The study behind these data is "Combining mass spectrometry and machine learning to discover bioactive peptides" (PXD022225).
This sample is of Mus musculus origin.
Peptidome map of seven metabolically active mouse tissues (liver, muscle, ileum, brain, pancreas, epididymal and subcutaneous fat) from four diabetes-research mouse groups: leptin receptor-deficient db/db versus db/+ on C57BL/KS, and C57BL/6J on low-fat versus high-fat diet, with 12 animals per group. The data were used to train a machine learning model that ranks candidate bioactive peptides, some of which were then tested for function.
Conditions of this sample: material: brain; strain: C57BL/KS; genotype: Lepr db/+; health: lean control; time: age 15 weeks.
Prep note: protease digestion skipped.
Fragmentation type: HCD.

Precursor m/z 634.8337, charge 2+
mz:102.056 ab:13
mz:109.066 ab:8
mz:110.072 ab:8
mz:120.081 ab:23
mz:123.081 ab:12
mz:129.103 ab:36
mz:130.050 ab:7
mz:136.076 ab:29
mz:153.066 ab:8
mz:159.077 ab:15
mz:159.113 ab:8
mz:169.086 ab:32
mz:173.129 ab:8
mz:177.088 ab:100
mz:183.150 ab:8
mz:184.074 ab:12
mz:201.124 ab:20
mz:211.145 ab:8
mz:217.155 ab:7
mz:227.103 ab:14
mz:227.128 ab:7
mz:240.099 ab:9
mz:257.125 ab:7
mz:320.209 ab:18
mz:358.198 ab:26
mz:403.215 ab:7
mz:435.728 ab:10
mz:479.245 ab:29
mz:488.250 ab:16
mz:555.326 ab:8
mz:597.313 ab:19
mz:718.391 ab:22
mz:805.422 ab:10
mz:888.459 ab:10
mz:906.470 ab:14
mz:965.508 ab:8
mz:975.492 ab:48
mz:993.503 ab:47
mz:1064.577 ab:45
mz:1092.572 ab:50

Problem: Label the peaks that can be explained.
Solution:
y2 +TG	177.09
b1 +(ac)-S	130.05
b5	555.33
b6 +Y	718.39
b7 +S	805.42
b7^2	403.22
b8 +T	906.47
b9 +S	993.50
b10 +V	1092.57
b11^2 +T	597.31
y10-H2O	1064.58
b8-H2O	888.46
b9-H2O	975.49
b9-H2O^2	488.25
a1	102.06
a2	159.08
a9	965.51
int VT-CO	173.13
int VT	201.12
Imm-Y	136.08

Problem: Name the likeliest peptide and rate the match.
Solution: (ac)-SGLRVYSTSVTG
P(correct): 99%

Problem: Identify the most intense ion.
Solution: The peak at m/z 177.088 belongs to y2, i.e. the last 2 residues (TG), charge 1+.

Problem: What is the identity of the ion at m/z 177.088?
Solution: mz=177.088; ion=y2; description=the last 2 residues (TG), charge 1+

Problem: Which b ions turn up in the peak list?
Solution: b1, b5, b6, b7, b8, b9, b10 and b11.

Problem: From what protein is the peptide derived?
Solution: SH3 domain-binding glutamic acid-rich-like protein 3 (Sh3bgrl3, Q91VW3), residues 2 to 13.